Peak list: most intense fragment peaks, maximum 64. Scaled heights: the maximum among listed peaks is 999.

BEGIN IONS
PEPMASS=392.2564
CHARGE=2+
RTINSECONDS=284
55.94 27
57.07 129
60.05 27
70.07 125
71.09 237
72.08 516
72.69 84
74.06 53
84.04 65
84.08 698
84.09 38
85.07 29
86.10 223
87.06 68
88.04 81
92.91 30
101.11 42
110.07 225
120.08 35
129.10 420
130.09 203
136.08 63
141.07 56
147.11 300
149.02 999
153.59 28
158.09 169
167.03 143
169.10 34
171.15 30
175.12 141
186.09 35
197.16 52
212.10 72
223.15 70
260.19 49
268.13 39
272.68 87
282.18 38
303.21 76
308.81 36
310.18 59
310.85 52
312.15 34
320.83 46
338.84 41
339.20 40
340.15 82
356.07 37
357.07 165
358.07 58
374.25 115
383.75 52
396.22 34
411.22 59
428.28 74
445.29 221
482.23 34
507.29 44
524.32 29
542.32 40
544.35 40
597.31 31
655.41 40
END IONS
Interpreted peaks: imm K-17 84.08; y1-18 129.10; y1 147.11; imm L/I 86.10; y1-17 130.09; imm P 70.07; y4 428.28; imm N 87.06; p-17^2 383.75; y2 260.19; b5-17 507.29; a1 101.11; y5 542.32; y6 655.41; b3-17 339.20; b5 524.32
Suggested sequence: KLNPAIK
Chance of being right: 0.99
Chemical formula: C36H66N10O9; Calculated mass: 782.5014 Da; Explained intensity: 34%; Bond coverage: 5 of 6; Source protein: Response regulator, LuxR family (NITMOv2_4017, A0A0K2GHK1); Location: 71-77; Organism: Nitrospira moscoviensis; Observed mass: 782.498 Da

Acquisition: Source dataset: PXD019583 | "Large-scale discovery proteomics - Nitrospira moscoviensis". Sample organism: Nitrospira moscoviensis. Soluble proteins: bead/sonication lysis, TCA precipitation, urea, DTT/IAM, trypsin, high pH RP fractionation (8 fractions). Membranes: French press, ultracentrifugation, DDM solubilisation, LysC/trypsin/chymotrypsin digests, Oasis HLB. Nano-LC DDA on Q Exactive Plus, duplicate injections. Experimental condition: run type: fraction series; strain: M-1; genome: NZ_CP011801.1; material: cells; medium: NOB mineral salts medium with nitrite; setting: membrane bioreactor, steady state; extract: soluble protein fraction, high pH reversed-phase fractionated; fraction: high pH fraction 8. Protease: trypsin.